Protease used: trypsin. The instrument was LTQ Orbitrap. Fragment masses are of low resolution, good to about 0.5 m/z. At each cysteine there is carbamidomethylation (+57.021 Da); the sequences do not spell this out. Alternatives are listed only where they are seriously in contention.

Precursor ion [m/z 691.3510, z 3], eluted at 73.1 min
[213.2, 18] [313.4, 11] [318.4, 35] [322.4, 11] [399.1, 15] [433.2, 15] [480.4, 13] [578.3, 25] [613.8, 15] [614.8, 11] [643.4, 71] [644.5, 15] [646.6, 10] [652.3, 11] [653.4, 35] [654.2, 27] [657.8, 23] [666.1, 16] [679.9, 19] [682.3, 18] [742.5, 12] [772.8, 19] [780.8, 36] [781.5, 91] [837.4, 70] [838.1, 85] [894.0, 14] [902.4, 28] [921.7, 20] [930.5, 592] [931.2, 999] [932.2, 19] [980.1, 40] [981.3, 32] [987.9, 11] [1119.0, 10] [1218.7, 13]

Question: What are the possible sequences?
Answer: IVGELEQMVSEDVPLDHR[+6.0201]
P(correct): 99%
Also possible: none close

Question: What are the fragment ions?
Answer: 318.4 y(2)+; 643.4 y(5)+; 780.8 y(13)++; 837.4 y(14)++; 902.4 y(15)++; 930.5 y(16)++; 980.1 y(17)++; 213.2 b(2)+; 644.5 y(5)+ isotope

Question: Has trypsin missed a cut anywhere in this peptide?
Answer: It has none.

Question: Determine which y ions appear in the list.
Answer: y2, y5, y13, y14, y15, y16 and y17.

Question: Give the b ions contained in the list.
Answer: b2.